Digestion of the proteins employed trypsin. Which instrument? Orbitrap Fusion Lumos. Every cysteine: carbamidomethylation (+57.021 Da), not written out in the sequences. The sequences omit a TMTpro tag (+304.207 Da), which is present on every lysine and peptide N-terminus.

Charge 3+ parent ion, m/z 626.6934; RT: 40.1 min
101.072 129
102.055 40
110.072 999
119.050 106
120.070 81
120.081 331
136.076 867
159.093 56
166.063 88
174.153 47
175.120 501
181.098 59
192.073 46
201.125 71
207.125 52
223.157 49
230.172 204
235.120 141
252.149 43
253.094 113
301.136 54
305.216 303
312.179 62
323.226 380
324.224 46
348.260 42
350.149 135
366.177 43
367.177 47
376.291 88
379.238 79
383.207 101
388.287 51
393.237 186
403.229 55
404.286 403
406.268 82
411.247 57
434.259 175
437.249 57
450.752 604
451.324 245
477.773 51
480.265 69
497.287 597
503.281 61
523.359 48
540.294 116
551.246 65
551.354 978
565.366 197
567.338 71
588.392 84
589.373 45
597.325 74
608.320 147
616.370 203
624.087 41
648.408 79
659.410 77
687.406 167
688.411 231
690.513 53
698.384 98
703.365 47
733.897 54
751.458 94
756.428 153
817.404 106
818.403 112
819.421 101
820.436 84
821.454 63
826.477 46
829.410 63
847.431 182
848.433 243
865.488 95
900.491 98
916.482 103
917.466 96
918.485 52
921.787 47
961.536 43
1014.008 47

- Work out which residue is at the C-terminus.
  Lysine, K.

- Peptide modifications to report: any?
  Modifications to report: none.

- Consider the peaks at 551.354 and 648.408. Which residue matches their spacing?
  Gap 97.054: proline (P), residue mass 97.053.

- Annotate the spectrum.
  - 110.072: Imm-H
- 120.081: Imm-F
- 159.093: Imm-W
- 305.216: tag ion
- 350.149: int. PHD
- 366.177: int. HDI
- 376.291: a1
- 393.237: b4²⁺
- 404.286: b1
- 450.752: b5²⁺
- 451.324: y1
- 523.359: a2
- 551.354: b2
- 565.366: y2
- 648.408: b3
- 865.488: y4
- 900.491: b5
- 961.536: y5-NH3

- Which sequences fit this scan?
  VFPHDINWNK [0.99]

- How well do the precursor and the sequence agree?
  The calculated m/z is 626.6888, so the error is +7.4 ppm.

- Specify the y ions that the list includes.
  y1, y2 and y4.

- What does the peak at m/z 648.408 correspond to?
  m/z 648.408 is b3: the first 3 residues (VFP), charge 1+.